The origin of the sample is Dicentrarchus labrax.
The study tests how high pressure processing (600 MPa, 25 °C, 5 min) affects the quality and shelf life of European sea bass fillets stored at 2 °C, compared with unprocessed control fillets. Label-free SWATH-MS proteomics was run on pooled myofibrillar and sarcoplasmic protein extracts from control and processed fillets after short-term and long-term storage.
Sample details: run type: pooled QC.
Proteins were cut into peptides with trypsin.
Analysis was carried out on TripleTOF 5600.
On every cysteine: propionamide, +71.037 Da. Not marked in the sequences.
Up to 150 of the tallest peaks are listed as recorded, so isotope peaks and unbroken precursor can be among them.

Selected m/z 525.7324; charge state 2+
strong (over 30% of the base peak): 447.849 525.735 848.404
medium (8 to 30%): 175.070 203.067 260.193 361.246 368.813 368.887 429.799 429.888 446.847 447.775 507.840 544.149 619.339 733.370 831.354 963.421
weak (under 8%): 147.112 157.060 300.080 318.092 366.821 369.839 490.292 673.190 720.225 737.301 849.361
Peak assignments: 147.112 [y1] | 175.070 [a2] | 203.067 [b2] | 260.193 [y2] | 300.080 [b3-H2O] | 318.092 [b3] | 361.246 [y3] | 490.292 [y4] | 525.735 [precursor^2] | 544.149 [b5-NH3] | 619.339 [y5] | 673.190 [b6-NH3] | 733.370 [y6] | 848.404 [y7] | 963.421 [y8]
ID: SDDNEETIK, probability 0.99
PTMs: none
Formula: C41H67N11O21
Calculated mass: 1049.4513 Da
Taxon: Dicentrarchus labrax